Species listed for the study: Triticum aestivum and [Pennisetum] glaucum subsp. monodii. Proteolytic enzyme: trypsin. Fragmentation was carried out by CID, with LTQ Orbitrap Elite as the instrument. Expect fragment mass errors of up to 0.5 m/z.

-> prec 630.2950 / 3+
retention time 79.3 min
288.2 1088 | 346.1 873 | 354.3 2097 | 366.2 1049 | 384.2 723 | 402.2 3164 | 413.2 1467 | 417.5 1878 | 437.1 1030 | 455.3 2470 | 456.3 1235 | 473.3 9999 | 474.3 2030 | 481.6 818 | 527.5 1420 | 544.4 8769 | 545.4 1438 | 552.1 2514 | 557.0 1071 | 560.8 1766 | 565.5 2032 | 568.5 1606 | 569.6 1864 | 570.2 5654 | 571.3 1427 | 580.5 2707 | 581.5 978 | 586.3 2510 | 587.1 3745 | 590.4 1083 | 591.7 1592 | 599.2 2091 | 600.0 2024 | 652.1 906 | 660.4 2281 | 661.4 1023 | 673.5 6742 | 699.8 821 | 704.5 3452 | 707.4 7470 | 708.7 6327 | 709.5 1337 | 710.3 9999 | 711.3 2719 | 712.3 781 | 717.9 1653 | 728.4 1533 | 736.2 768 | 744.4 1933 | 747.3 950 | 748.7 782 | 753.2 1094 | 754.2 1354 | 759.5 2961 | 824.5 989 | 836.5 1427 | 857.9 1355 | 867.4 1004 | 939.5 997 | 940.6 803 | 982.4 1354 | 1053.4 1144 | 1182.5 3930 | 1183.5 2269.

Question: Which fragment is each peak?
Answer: 288.2 = y2 | 402.2 = y3 | 473.3 = y4 | 544.4 = y5 | 707.4 = y6 | 354.3 = y6++ | 836.5 = y7 | 568.5 = y10++ | 660.4 = y12++ | 717.9 = y13++ | 384.2 = b5 | 570.2 = b7 | 867.4 = b10 | 982.4 = b11 | 1053.4 = b12 | 527.5 = b12++ | 1182.5 = b13 | 591.7 = b13++ | 673.5 = b14++ | 708.7 = b15++ | 857.9 = b18++ | 699.8 = b15-H2O++ | 455.3 = y4-H2O or b6 | 744.4 = b16++ or y14-H2O++ | 474.3 = y4 13C | 545.4 = y5 13C | 571.3 = b7 13C | 1183.5 = b13 13C

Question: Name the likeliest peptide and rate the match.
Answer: GGPGDADPSLDAEYAANLR
Certainty: 0.99

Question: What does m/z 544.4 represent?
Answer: What appears at m/z 544.4 is y5, namely the last 5 residues (AANLR), charge 1+.

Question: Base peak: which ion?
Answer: The peak at m/z 473.3 is y4: the last 4 residues (ANLR), charge 1+.

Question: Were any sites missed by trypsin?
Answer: No missed sites.

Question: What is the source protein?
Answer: Peroxidase (CFC21_110899, A0A9R1MPG5, Triticum aestivum), residues 215 to 233; number of other genes with the same peptide: 4.